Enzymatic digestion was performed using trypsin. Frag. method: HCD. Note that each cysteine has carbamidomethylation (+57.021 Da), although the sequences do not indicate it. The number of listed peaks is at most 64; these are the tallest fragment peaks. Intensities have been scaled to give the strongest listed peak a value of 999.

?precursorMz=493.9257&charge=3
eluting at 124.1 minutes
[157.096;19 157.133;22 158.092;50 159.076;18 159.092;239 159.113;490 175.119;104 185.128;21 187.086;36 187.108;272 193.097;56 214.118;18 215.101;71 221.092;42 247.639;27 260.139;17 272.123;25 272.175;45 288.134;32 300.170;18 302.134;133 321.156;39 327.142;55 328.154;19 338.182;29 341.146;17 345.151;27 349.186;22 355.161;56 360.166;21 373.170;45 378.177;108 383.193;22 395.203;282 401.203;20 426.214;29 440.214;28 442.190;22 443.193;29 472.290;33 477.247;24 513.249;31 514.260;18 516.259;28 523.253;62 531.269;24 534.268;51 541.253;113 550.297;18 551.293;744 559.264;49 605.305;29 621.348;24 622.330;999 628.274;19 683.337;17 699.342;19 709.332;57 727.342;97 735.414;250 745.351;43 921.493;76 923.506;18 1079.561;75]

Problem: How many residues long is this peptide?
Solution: 14 residues.

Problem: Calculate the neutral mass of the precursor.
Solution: Neutral mass: 1478.755 Da; formula: (m/z − 1.00728) × 3.

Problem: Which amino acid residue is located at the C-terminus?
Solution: Residue: arginine (R).

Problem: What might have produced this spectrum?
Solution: SVDVGTWIAGVGYR (99%)

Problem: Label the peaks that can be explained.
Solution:
175.119 → y1
338.182 → y2
395.203 → y3
247.639 → y4^2+
551.293 → y5
622.330 → y6
735.414 → y7
921.493 → y8
1079.561 → y10
187.108 → b2
302.134 → b3
401.203 → b4
745.351 → b7
158.092 → y1-NH3
321.156 → y2-NH3
378.177 → y3-NH3
477.247 → y4-NH3
534.268 → y5-NH3
605.305 → y6-NH3
383.193 → b4-H2O
440.214 → b5-H2O
727.342 → b7-H2O
159.113 → a2
157.096 → VG internal
157.133 → IA-CO internal
159.076 → GT internal
185.128 → IA internal
193.097 → GY-CO internal
214.118 → GVG internal
215.101 → VD internal
221.092 → GY internal
260.139 → TW-CO internal
272.123 → DVG internal
272.175 → WI-CO internal
288.134 → TW internal
300.170 → WI internal
373.170 → DVGT internal
159.092 → immonium W

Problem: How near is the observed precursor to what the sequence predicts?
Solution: The theoretical value, m/z 493.9245, yields a relative error of +2.4 ppm.

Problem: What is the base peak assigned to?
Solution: m/z 622.330 = y6; the last 6 residues (AGVGYR), charge 1+.

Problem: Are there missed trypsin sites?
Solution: It has none.